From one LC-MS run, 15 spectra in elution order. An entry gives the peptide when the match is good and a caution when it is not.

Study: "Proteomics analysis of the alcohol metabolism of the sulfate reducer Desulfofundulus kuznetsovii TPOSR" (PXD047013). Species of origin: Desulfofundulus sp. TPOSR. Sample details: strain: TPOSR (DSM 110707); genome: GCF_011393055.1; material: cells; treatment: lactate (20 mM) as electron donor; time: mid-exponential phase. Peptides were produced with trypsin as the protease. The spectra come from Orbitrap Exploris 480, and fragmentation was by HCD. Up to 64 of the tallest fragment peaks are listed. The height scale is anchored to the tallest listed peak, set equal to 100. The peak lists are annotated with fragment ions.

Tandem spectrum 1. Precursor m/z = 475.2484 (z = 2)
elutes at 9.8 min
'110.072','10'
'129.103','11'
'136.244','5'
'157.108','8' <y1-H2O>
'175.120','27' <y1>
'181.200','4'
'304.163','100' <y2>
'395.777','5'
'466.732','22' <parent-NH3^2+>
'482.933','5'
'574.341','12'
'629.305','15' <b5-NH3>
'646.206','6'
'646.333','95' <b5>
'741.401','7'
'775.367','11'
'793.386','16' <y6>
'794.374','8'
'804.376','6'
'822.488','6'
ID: REVNFER - 0.50

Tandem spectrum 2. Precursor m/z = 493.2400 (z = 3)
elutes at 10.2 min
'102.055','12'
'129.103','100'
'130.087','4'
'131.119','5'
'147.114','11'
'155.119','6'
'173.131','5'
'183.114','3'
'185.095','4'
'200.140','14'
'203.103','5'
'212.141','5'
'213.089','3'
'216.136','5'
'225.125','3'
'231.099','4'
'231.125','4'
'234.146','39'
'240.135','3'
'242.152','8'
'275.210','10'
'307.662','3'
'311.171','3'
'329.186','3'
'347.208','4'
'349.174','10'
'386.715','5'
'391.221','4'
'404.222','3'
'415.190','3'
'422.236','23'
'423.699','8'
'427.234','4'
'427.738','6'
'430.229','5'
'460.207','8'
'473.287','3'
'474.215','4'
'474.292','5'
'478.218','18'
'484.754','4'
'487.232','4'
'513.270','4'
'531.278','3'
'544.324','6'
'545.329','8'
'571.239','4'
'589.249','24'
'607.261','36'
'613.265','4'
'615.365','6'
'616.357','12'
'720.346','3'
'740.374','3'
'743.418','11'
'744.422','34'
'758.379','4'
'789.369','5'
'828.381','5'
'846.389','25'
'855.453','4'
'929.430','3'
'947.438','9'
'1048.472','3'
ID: unassigned

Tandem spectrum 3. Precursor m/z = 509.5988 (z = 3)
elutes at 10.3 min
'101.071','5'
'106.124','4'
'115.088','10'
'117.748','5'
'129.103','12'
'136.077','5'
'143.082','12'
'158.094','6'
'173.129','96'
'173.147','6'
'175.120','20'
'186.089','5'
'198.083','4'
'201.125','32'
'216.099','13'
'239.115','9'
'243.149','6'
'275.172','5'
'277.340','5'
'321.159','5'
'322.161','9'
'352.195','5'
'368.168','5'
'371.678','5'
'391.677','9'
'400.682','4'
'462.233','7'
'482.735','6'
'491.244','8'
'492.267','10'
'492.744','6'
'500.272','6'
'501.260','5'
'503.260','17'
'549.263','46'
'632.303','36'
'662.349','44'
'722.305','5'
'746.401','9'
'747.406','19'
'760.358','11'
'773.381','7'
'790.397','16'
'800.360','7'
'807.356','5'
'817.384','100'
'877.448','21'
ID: none found

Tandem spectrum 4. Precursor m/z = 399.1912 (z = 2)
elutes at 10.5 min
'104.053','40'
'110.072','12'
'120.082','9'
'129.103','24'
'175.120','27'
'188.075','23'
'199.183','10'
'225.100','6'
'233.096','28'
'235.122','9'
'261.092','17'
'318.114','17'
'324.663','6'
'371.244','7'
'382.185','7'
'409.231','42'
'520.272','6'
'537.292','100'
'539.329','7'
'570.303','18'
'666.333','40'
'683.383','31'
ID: unassigned

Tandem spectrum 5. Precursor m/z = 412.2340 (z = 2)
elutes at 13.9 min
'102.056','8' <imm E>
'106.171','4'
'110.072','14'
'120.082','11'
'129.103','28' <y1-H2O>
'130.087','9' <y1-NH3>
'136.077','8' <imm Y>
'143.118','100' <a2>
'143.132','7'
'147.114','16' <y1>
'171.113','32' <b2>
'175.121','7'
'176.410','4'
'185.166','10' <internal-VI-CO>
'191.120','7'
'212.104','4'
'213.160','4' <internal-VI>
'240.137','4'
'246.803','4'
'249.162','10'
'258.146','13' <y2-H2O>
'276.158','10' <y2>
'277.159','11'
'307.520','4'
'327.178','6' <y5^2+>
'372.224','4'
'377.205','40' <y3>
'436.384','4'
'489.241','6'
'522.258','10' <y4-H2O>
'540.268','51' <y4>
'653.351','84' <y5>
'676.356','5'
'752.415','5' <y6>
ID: AVIYTEK - 0.98
Modified residues: none
Error: +5.7 ppm
Intensity explained: 80%
Backbone bonds with an ion: 6 of 6
Order not shown by the fragments: none

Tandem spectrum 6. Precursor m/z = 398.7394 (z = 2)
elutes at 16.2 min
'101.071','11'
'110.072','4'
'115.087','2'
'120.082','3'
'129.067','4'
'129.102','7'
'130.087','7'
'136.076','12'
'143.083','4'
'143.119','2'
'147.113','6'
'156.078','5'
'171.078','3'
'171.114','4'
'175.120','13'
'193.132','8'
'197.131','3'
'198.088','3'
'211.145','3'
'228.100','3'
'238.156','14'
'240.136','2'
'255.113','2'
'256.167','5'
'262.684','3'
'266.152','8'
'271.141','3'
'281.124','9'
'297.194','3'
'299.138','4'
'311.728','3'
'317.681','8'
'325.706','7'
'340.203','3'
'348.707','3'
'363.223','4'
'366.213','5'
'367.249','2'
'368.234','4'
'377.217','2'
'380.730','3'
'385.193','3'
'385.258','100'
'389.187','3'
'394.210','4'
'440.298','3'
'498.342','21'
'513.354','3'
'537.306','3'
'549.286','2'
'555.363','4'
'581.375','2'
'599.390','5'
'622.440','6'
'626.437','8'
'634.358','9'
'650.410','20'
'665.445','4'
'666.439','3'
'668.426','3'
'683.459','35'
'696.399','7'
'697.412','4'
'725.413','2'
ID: unidentified

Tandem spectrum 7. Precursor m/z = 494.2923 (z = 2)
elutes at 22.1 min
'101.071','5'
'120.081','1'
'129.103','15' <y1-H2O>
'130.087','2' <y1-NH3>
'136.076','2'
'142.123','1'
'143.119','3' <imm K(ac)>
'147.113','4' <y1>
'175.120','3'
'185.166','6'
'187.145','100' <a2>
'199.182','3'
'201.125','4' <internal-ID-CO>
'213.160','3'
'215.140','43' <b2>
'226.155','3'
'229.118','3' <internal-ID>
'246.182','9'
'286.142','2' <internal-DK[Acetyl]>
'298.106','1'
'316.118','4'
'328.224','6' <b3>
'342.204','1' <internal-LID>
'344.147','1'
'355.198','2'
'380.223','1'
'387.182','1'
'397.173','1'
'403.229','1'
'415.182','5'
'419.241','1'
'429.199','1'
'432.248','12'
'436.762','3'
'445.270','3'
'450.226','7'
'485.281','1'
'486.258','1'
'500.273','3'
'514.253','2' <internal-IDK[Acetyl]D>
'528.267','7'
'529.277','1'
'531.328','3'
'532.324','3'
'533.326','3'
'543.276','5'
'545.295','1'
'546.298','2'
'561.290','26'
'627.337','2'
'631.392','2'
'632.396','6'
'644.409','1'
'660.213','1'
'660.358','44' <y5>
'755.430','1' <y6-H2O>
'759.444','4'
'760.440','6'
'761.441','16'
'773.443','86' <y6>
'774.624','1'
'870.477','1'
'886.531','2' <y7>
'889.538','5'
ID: TLIDK[Acetyl]DLK - 0.55

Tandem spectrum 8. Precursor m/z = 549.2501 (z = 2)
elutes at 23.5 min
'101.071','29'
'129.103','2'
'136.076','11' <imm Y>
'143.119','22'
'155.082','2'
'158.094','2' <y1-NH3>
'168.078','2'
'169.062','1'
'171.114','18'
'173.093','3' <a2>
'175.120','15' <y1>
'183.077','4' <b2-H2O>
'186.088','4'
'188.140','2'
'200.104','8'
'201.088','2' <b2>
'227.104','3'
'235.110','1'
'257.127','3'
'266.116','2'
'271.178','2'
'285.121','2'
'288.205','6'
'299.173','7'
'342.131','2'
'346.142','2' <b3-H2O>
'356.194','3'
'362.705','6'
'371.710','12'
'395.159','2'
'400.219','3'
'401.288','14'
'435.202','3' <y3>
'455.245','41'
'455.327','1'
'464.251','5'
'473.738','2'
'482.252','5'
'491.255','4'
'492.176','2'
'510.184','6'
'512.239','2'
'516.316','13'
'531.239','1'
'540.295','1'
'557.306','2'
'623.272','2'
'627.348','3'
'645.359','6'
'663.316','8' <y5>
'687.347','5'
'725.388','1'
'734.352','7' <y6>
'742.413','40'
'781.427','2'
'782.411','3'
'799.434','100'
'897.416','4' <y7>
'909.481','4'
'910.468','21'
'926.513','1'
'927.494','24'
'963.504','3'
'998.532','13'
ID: EAYALDMER - 0.80
Another precursor seems to contribute: VAQGPEDLIR (2+), giving b2 171.114, y2 288.205, b3 299.173, b4 356.194, y3 401.288, y4 516.316, y5 645.359, y6 742.413, y7 799.434, y8 927.494, y9 998.532

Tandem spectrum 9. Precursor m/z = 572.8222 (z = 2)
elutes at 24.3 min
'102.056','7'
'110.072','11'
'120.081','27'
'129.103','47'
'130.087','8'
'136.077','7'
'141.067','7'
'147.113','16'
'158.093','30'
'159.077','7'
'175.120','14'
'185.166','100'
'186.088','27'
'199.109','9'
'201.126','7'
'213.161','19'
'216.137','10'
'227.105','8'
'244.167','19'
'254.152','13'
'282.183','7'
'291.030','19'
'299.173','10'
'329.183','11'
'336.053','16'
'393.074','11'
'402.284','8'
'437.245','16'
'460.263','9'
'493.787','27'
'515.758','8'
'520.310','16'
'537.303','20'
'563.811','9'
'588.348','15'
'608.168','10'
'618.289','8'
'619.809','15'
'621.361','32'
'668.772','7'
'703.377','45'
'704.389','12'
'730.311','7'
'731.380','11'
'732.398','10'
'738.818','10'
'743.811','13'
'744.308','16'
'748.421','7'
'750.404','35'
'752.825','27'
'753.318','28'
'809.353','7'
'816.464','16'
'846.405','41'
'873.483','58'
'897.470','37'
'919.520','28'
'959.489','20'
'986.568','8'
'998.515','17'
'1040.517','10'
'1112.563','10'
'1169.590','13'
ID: no reliable match

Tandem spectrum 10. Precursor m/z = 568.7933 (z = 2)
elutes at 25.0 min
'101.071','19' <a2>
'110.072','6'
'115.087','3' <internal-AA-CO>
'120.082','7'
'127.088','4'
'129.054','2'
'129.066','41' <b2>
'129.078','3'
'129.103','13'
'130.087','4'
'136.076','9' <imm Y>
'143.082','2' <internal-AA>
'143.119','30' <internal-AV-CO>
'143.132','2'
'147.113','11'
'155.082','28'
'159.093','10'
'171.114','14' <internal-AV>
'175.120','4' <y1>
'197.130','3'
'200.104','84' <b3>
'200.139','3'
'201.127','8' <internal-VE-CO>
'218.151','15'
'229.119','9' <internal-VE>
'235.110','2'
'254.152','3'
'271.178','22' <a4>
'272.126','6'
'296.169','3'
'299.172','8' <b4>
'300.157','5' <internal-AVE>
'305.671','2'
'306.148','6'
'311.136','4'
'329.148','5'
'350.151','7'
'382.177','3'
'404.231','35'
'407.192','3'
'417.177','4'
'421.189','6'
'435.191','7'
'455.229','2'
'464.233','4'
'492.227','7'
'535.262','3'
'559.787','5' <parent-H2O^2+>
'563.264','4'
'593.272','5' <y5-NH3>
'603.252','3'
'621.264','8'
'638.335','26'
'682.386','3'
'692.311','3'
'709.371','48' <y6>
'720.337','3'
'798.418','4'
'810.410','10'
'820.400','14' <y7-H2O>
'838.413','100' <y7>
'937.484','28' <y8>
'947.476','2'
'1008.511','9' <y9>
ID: GAAVEVYSQGR - 0.80

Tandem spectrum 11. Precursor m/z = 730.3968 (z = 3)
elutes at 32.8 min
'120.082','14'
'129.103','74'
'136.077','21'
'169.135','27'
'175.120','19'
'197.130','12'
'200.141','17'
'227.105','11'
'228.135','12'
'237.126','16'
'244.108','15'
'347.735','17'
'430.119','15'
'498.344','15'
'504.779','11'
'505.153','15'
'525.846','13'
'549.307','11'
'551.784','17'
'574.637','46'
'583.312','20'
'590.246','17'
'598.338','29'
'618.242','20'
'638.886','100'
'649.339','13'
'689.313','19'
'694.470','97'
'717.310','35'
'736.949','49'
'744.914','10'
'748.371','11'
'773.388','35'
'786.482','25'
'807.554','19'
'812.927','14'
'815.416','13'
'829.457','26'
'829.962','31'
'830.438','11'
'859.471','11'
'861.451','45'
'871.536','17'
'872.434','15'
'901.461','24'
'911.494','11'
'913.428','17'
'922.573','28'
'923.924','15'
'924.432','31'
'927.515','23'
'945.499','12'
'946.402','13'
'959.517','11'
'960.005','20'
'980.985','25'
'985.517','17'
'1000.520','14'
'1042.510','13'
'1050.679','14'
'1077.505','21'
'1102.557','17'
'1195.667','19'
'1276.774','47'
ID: no reliable match

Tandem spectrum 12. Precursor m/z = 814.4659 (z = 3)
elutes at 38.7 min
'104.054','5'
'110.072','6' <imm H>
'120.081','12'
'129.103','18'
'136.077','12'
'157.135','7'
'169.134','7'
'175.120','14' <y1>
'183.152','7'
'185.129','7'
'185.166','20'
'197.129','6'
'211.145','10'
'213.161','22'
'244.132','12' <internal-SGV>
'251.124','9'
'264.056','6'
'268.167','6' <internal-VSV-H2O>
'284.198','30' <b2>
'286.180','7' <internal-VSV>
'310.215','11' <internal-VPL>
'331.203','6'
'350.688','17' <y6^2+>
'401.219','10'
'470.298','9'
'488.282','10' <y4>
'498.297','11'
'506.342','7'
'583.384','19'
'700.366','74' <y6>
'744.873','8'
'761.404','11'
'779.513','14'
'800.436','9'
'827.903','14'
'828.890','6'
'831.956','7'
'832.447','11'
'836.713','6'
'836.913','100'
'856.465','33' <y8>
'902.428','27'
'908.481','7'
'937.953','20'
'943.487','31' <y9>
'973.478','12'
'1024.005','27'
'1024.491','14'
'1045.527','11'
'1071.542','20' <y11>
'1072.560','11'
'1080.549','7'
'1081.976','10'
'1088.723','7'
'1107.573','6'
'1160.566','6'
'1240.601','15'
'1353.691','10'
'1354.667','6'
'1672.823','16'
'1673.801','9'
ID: IK[Acetyl]ELVSVPLVLHGASGVPDEAIR - 0.90
Modified residues: acetylation on K2
Error: +2.8 ppm
Intensity explained: 31%
Backbone bonds with an ion: 7 of 22
Order not shown by the fragments: I1-K2, E3-H12, G13-A14, G16-V17, P18-D19, E20-I22

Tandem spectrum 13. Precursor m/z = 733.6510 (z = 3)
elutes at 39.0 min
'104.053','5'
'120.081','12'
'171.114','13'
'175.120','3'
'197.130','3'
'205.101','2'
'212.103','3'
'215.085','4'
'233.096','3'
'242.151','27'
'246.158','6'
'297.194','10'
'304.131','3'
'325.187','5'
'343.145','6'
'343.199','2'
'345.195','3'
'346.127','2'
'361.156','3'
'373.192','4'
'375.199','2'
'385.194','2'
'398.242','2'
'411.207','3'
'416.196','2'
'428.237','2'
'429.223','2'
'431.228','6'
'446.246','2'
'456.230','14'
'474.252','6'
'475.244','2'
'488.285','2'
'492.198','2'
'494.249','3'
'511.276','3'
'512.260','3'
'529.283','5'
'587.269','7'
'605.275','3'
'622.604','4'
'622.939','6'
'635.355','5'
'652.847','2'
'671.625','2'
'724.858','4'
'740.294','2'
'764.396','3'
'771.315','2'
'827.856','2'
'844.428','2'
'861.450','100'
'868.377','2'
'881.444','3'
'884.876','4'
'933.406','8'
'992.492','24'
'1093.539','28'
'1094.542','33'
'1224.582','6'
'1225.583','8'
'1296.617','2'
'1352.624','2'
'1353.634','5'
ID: not identified
Several fragments fit a peptide of similar m/z: LGAMTMPEFLEAR (2+), giving b2 171.114, y1 175.120, b3 242.151, y2 246.158, b4 373.192, y3 375.199, y4 488.285, b6 605.275, y5 635.355, y6 764.396, y7 861.450, y8 992.492, y9 1093.539, y10 1224.582

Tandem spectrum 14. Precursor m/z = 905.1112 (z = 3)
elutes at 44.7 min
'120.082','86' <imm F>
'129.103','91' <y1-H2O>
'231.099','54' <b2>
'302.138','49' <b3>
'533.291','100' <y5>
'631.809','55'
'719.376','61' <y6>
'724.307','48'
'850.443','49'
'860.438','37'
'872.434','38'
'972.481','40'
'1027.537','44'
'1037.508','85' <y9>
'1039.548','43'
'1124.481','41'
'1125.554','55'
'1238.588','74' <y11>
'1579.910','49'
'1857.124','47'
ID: TEASALSPATGLFGTANSGNFWGSELK - 0.60

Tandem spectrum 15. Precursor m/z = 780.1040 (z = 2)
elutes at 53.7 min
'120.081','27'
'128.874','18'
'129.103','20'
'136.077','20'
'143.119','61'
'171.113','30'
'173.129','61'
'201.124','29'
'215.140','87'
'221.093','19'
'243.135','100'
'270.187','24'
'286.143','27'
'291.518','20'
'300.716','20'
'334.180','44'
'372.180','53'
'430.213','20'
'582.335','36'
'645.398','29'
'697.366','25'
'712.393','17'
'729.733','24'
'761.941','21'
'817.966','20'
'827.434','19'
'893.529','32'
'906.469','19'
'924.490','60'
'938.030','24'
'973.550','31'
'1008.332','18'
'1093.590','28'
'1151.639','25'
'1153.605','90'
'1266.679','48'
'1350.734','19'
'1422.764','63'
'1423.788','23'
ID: no reliable match